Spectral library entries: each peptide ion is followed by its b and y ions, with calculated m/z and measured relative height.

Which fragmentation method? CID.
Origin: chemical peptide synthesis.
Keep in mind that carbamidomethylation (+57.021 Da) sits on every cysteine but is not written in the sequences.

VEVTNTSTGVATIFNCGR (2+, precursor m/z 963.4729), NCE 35
[328.187, 15] = b3
[392.171, 72] = y3
[429.234, 31] = b4
[506.214, 226] = y4
[519.263, 5] = y9^2
[543.277, 41] = b5
[598.298, 16] = y11^2
[641.814, 14] = y12^2
[644.325, 87] = b6
[653.282, 1000] = y5
[692.338, 12] = y13^2
[731.357, 36] = b7
[766.366, 344] = y6
[799.883, 77] = y15^2
[832.405, 84] = b8
[849.417, 90] = y16^2
[867.414, 536] = y7
[889.426, 63] = b9
[938.451, 903] = y8
[988.495, 151] = b10
[1037.520, 132] = y9
[1059.532, 170] = b11
[1094.541, 402] = y10
[1160.579, 75] = b12
[1195.589, 270] = y11
[1273.663, 203] = b13
[1282.621, 336] = y12
[1383.669, 147] = y13
[1420.732, 47] = b14
[1497.711, 92] = y14
[1534.775, 33] = b15
[1598.759, 50] = y15
[1694.805, 29] = b16
[1697.828, 2] = y16
[1751.827, 23] = b17

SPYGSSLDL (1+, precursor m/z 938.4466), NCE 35
[348.155, 45] = b3
[360.213, 13] = y3
[405.177, 123] = b4
[447.245, 20] = y4
[492.209, 153] = b5
[534.277, 50] = y5
[579.241, 60] = b6
[591.298, 73] = y6
[692.325, 302] = b7
[754.362, 205] = y7
[807.352, 1000] = b8
[851.415, 67] = y8

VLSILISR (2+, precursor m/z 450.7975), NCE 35
[175.119, 16] = y1
[213.160, 275] = b2
[262.151, 84] = y2
[300.192, 57] = b3
[301.205, 6] = y5^2
[344.721, 17] = y6^2
[375.235, 195] = y3
[401.263, 8] = y7^2
[413.276, 59] = b4
[488.319, 229] = y4
[526.360, 113] = b5
[601.403, 84] = y5
[639.444, 50] = b6
[688.435, 1000] = y6
[726.476, 15] = b7
[801.519, 20] = y7

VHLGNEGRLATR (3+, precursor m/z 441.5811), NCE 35
[174.106, 1] = y3^2
[175.119, 7] = y1
[230.648, 1] = y4^2
[237.135, 299] = b2
[261.145, 1] = b5^2
[276.167, 1] = y2
[308.698, 1] = y5^2
[325.666, 1] = b6^2
[337.209, 201] = y6^2
[347.204, 6] = y3
[350.219, 119] = b3
[354.177, 1] = b7^2
[401.730, 3] = y7^2
[407.240, 11] = b4
[432.228, 9] = b8^2
[458.752, 17] = y8^2
[460.288, 11] = y4
[487.262, 314] = y9^2
[521.283, 5] = b5
[524.288, 4] = b10^2
[543.804, 1000] = y10^2
[574.812, 10] = b11^2
[612.334, 37] = y11^2
[616.389, 1] = y5
[650.326, 47] = b6
[673.410, 2] = y6
[707.347, 1] = b7
[802.453, 1] = y7
[916.496, 1] = y8